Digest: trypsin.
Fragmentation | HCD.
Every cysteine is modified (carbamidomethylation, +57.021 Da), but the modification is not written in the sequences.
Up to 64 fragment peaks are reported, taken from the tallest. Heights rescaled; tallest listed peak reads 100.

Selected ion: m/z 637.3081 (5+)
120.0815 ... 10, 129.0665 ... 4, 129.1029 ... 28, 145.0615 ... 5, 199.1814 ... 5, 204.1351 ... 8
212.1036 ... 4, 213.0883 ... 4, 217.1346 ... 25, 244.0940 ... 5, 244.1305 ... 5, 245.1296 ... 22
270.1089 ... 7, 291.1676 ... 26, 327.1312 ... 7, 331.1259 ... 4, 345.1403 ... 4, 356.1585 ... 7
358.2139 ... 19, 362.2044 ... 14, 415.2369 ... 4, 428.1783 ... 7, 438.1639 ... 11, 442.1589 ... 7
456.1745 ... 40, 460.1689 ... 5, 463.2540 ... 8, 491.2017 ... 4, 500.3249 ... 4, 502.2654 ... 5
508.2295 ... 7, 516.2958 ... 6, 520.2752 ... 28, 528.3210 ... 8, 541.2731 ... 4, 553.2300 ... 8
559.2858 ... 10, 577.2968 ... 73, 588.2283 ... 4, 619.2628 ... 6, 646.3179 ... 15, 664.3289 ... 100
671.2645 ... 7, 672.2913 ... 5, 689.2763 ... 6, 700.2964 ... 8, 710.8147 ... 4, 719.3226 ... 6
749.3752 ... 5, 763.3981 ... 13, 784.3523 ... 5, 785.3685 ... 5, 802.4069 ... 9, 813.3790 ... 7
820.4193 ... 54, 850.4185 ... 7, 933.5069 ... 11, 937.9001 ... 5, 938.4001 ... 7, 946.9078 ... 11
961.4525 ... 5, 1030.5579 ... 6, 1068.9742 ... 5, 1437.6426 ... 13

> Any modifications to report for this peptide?
Yes, this peptide carries deamidation on N15.

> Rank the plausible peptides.
AGDSEQTLQNHQQPN[+0.9840]GGEPFLIGVSGGTASGK [0.98]

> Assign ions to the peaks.
204.1351 -> y2 | 291.1676 -> y3 | 362.2044 -> y4 | 463.2540 -> y5 | 520.2752 -> y6 | 577.2968 -> y7 | 664.3289 -> y8 | 763.3981 -> y9 | 820.4193 -> y10 | 933.5069 -> y11 | 129.0665 -> b2 | 244.0940 -> b3 | 331.1259 -> b4 | 460.1689 -> b5 | 588.2283 -> b6 | 689.2763 -> b7 | 1437.6426 -> b13 | 719.3226 -> b13²⁺ | 946.9078 -> b18²⁺ | 1068.9742 -> b20²⁺ | 129.1029 -> y1-H2O | 502.2654 -> y6-H2O | 559.2858 -> y7-H2O | 646.3179 -> y8-H2O | 802.4069 -> y10-H2O | 442.1589 -> b5-H2O | 671.2645 -> b7-H2O | 784.3523 -> b8-H2O | 710.8147 -> b13-NH3²⁺ | 937.9001 -> b18-H2O²⁺ | 938.4001 -> b18-NH3²⁺ | 145.0615 -> SG internal | 213.0883 -> PN[+0.9840] internal | 217.1346 -> PF-CO internal | 244.1305 -> GVS internal | 245.1296 -> PF internal | 270.1089 -> PN[+0.9840]G internal | 327.1312 -> PN[+0.9840]GG internal | 345.1403 -> SEQ internal | 358.2139 -> PFL internal | 456.1745 -> PN[+0.9840]GGE internal | 508.2295 -> QNHQ internal | 528.3210 -> PFLIG internal | 553.2300 -> PN[+0.9840]GGEP internal | 120.0815 -> F immonium

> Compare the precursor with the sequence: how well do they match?
By calculation the m/z is 637.3055, which means an error of +4.0 ppm.

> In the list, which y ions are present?
y2, y3, y4, y5, y6, y7, y8, y9, y10 and y11.

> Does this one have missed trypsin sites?
Missed sites: 0.

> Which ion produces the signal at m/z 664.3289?
m/z 664.3289 is due to y8, that is, the last 8 residues (SGGTASGK), charge 1+.